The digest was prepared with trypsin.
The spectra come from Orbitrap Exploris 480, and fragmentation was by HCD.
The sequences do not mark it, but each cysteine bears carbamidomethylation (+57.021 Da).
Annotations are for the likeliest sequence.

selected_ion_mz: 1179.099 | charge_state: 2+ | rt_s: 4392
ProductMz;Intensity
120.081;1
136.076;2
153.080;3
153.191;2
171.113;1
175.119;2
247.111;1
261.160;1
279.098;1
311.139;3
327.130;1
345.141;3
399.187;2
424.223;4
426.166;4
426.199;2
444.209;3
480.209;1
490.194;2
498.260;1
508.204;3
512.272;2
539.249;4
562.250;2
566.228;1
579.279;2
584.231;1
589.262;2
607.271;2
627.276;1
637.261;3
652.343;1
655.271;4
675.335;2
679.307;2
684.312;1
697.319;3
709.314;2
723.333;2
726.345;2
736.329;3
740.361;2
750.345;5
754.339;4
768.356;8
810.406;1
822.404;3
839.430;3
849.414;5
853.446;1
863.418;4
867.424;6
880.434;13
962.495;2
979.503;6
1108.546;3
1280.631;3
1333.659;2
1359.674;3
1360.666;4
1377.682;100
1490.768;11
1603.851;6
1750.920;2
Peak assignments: y1 +R = 175.119, y5 = 684.312, y7 +PV = 880.434, y8 +V = 979.503, y9 +E = 1108.546, y11 +TA = 1280.631, y12 +P = 1377.682, y13 +I = 1490.768, y14 +L = 1603.851, y15 +F = 1750.920, b2 +VA = 171.113, b5 +GTD = 444.209, b6 +Y = 607.271, b7 +F = 754.339, b8 +L = 867.424, y12-H2O = 1359.674, b5-H2O = 426.199, b6-H2O = 589.262, b7-H2O = 736.329, b8-H2O = 849.414, b9-H2O = 962.495, b13-H2O = 1360.666, a6 = 579.279, a7 = 726.345, a8 = 839.430, int. FL = 261.160, int. DY = 279.098, int. YF = 311.139, int. AGTD = 345.141, int. PTAE = 399.187, int. YFL = 424.223, int. DYF = 426.166, int. PTAEV = 498.260, int. DYFL = 539.249, immonium F = 120.081, immonium Y = 136.076
Proposed peptides: {"VAGTDYFLIPTAEVPVTNMYR": 0.99}
Modified residues: none
Molecular formula: C108H165N25O32S
Calculated monoisotopic mass: 2356.1773 Da
Matched intensity: 76%
Backbone bonds with an ion: 12 of 20
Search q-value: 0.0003
Neutral mass: 2356.183 Da